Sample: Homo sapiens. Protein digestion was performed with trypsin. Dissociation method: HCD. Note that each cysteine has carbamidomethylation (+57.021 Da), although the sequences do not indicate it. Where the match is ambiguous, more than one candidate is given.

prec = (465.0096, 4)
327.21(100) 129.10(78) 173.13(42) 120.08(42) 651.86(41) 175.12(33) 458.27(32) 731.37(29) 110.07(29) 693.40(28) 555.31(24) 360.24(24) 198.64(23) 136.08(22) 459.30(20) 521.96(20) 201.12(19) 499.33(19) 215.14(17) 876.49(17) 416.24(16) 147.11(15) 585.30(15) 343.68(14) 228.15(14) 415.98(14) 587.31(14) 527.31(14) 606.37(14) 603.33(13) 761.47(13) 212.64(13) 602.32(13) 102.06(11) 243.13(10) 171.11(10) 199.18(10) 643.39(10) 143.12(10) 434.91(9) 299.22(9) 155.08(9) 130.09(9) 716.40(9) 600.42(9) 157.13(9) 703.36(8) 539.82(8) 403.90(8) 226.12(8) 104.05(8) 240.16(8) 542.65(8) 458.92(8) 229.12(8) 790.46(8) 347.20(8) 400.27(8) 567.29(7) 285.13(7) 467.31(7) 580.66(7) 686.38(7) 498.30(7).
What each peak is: [(147.11, "y1+ +K"), (400.27, "y3+ +RP"), (499.33, "y4+ +V"), (761.47, "y6+ +YV"), (876.49, "y7+ +D"), (603.33, "y10++ +SNK"), (651.86, "y11++ +P"), (434.91, "y11+++"), (228.15, "b2+ +AR"), (327.21, "b3+ +V"), (212.64, "b4++ +P"), (555.31, "b5+ +M"), (129.10, "y1-H2O+"), (130.09, "y1-NH3+"), (299.22, "a3+"), (527.31, "a5+"), (104.05, "imm M"), (136.08, "imm Y")]
First choice: ARVPMPSNKDYVVRPK
Estimated confidence: 0.99
Other contenders: none close
Modified residues: none; Chemical formula: C82H137N25O22S; Theoretical neutral mass: 1856.0091 Da; Share of listed intensity explained: 39%; Bonds covered: 10 of 15; Protein: Protein IWS1 homolog (IWS1, Q96ST2); Protein positions: 752-767; Organism: Homo sapiens; Observed mass: 1856.009 Da; Order not shown by the fragments: A1-R2, S7-K9, Y11-V12, R14-P15